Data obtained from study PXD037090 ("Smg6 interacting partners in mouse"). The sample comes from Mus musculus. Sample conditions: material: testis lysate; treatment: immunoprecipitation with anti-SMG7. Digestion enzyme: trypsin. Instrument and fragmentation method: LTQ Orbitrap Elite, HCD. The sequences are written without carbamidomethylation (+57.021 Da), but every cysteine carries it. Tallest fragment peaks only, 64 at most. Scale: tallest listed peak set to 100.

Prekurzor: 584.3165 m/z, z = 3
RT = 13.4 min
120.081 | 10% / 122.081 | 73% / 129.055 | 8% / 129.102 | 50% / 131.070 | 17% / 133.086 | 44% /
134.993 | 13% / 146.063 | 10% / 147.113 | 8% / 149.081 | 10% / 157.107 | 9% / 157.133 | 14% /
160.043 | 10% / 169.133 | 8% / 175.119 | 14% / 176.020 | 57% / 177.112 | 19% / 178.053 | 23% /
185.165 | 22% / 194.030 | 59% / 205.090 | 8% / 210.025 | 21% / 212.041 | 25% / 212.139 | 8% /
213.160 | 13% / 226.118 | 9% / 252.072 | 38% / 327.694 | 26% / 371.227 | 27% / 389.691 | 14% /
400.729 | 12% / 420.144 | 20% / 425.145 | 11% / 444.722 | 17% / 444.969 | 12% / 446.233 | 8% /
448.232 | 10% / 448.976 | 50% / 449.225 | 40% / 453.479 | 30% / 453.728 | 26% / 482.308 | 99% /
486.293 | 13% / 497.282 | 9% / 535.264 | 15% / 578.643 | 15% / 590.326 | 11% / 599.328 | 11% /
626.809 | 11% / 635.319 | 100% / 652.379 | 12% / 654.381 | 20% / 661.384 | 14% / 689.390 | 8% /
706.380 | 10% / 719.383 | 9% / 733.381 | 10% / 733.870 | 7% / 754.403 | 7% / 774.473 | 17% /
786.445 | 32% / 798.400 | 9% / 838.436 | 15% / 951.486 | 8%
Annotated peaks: none made
Best match: no peptide assigned